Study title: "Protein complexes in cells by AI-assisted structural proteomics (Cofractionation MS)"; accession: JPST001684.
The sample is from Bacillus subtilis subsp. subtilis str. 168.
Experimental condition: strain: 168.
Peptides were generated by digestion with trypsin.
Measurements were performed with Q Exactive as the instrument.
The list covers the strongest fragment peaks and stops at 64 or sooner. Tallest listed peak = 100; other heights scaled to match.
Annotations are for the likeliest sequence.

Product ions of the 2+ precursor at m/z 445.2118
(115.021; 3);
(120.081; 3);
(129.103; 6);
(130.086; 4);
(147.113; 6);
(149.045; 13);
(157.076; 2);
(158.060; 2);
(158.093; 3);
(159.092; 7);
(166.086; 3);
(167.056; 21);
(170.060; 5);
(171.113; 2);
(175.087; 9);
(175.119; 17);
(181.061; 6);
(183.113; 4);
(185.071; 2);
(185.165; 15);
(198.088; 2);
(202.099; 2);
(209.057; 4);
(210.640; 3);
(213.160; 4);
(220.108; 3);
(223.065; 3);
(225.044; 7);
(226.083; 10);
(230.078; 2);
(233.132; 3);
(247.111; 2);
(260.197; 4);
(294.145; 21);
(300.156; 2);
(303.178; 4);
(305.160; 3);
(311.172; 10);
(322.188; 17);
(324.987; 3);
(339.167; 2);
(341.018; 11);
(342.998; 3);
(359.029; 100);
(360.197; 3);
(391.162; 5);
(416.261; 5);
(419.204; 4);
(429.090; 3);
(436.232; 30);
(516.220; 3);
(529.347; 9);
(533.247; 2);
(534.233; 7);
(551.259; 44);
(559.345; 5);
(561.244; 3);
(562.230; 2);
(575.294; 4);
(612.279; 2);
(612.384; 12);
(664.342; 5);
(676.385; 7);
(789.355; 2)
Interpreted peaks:
m/z 175.119: y(1)+
m/z 322.188: y(2)+
m/z 436.232: y(3)+
m/z 551.259: y(4)+
m/z 664.342: y(5)+
m/z 226.083: b(2)+
m/z 339.167: b(3)+
m/z 158.093: y(1)-NH3+
m/z 305.160: y(2)-NH3+
m/z 419.204: y(3)-NH3+
m/z 533.247: y(4)-H2O+
m/z 534.233: y(4)-NH3+
m/z 209.057: b(2)-NH3+
m/z 198.088: a(2)+
m/z 311.172: a(3)+
m/z 120.081: immonium F
Candidates:
- [-17.0265]-QNIDNFR (confidence 0.99)
PTMs: cyclisation to pyroglutamate on the N-terminus; Monoisotopic mass: 888.4090 Da; Mass error: +0.1 ppm; Share of listed intensity explained: 32%; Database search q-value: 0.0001; Taxon: Bacillus subtilis; Measured neutral mass: 888.409 Da